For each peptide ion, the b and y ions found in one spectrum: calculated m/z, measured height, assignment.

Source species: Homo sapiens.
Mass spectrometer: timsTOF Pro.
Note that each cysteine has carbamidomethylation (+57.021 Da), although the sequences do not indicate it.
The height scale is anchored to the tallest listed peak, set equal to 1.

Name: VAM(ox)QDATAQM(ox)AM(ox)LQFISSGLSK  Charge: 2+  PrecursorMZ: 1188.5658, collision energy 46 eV
ion 318.148: 0.50 <b3>
ion 404.250: 0.42 <y4>
ion 446.207: 0.42 <b4>
ion 491.282: 0.36 <y5>
ion 561.234: 0.09 <b5>
ion 578.314: 1.00 <y6>
ion 632.271: 0.58 <b6>
ion 691.398: 0.28 <y7>
ion 733.319: 0.50 <b7>
ion 804.356: 0.16 <b8>
ion 838.467: 0.34 <y8>
ion 932.414: 0.40 <b9>
ion 966.525: 0.32 <y9>
ion 1079.450: 0.33 <b10>
ion 1079.609: 0.33 <y10>
ion 1150.487: 0.22 <b11>
ion 1226.645: 0.17 <y11>
ion 1410.606: 0.31 <b13>
ion 1444.717: 0.17 <y13>
ion 1572.776: 0.30 <y14>
ion 1643.813: 0.30 <y15>

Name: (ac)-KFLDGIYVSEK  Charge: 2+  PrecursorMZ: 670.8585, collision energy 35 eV
ion 276.155: 1.00 <y2>
ion 318.181: 0.54 <b2>
ion 363.187: 0.70 <y3>
ion 431.265: 1.00 <b3>
ion 462.256: 0.59 <y4>
ion 546.292: 0.57 <b4>
ion 603.314: 0.34 <b5>
ion 625.319: 0.61 <y5>
ion 716.398: 0.82 <b6>
ion 738.403: 0.27 <y6>
ion 795.425: 0.46 <y7>
ion 879.461: 0.36 <b7>
ion 910.452: 0.53 <y8>
ion 978.529: 0.22 <b8>
ion 1023.536: 0.52 <y9>
ion 1065.562: 0.27 <b9>
ion 1170.604: 0.12 <y10>
ion 1194.604: 0.56 <b10>

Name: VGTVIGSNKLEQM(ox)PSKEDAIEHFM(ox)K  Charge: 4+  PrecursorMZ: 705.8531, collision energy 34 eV
ion 258.145: 0.65 <b3>
ion 289.641: 0.20 <y4++>
ion 357.213: 0.53 <b4>
ion 441.217: 1.00 <y3>
ion 446.223: 0.74 <y7++>
ion 470.297: 0.55 <b5>
ion 568.258: 0.21 <y9++>
ion 578.276: 0.50 <y4>
ion 613.841: 0.47 <b12++>
ion 614.351: 0.49 <b7>
ion 632.306: 0.71 <y10++>
ion 675.822: 0.69 <y11++>
ion 687.358: 0.47 <b13++>
ion 707.318: 0.22 <y5>
ion 724.348: 0.75 <y12++>
ion 779.401: 0.78 <b15++>
ion 797.866: 0.56 <y13++>
ion 820.402: 0.49 <y6>
ion 856.489: 0.49 <b9>
ion 861.895: 0.49 <y14++>
ion 891.439: 0.10 <y7>
ion 982.958: 0.76 <y16++>
ion 1001.002: 0.32 <b19++>
ion 1006.466: 0.40 <y8>
ion 1047.006: 0.79 <y17++>
ion 1104.027: 0.32 <y18++>
ion 1147.543: 0.77 <y19++>
ion 1176.054: 0.48 <y20++>
ion 1232.596: 0.70 <y21++>
ion 1263.604: 0.67 <y10>
ion 1350.636: 0.37 <y11>